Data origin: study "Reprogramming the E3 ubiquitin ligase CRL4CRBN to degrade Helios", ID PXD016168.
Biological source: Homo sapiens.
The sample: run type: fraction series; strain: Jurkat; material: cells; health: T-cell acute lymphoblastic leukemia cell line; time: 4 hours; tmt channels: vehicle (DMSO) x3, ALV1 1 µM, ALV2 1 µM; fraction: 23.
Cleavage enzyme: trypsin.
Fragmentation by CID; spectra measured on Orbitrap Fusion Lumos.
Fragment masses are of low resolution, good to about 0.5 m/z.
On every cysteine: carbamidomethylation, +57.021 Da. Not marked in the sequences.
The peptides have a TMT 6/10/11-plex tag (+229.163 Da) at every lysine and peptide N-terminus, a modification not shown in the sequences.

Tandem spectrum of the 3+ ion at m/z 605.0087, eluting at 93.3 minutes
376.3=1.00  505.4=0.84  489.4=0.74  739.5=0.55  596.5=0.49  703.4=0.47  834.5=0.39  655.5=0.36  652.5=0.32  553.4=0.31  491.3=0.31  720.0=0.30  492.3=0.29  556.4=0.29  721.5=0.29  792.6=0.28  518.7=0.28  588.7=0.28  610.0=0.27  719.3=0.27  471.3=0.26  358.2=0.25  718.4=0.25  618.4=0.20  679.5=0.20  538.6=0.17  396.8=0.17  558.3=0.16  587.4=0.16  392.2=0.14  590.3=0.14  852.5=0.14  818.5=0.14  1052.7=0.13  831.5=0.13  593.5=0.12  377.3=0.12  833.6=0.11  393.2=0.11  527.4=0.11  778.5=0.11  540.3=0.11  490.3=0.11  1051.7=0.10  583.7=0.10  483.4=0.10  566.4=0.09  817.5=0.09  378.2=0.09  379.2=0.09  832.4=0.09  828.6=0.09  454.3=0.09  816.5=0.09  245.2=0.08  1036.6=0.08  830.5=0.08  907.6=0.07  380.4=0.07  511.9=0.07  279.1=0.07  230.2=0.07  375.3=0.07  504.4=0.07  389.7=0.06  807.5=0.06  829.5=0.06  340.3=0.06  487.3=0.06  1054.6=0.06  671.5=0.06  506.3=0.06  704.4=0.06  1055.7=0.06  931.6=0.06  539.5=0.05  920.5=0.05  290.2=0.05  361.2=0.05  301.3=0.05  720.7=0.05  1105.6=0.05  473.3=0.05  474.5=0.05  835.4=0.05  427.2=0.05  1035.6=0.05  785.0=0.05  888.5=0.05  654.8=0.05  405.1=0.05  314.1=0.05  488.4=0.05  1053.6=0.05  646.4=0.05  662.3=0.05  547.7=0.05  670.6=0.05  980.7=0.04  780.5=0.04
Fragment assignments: 376.3 y1 | 489.4 y2 | 590.3 y3 | 1035.6 y8 | 518.7 y8^2+ | 491.3 b2 | 778.5 b5 | 907.6 b6 | 1051.7 b8 | 473.3 b2-18 | 719.3 b12^2+ or y12^2+ | 490.3 y2 isotope
Peptide call: FNTVSESGTATLK
Certainty: secure, 98%
Mods: only the fixed ones | Formula: C74[13C]8H135N17[15N]2O26 | Mass error: +0.4 ppm | Bond coverage: 7 of 12 | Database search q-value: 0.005 | Source protein: Uncharacterized protein C6orf132 (C6orf132, Q5T0Z8) | Protein's organism: Homo sapiens | Neutral mass: 1812.004 Da | Residues the ladder does not order: F1-N2, T3-S5, S7-G8, T9-A10